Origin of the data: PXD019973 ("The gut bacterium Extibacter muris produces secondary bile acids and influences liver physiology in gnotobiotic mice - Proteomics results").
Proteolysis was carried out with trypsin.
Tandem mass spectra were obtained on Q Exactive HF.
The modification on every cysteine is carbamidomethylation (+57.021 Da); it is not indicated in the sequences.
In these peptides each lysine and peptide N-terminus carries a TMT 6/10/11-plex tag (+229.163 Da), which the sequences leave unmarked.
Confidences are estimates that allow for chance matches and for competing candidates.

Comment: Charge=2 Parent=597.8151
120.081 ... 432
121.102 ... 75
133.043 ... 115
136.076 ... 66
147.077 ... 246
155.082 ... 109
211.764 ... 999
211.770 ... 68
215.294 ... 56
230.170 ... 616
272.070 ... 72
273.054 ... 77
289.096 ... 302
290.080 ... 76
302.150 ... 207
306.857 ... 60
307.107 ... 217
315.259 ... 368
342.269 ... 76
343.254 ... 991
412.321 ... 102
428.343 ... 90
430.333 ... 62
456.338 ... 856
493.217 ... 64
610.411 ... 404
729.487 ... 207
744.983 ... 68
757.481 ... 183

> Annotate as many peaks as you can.
120.081 imm. F, 133.043 imm. C(cam), 147.077 y1, 155.082 PG internal, 230.170 intact tag, 289.096 y2-H2O, 290.080 y2-NH3, 302.150 PGF internal, 307.107 y2, 315.259 a1, 343.254 b1, 428.343 a2, 456.338 b2, 610.411 b4, 729.487 a5, 757.481 b5

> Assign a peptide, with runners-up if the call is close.
IIPGFMCQ
Confidence: firm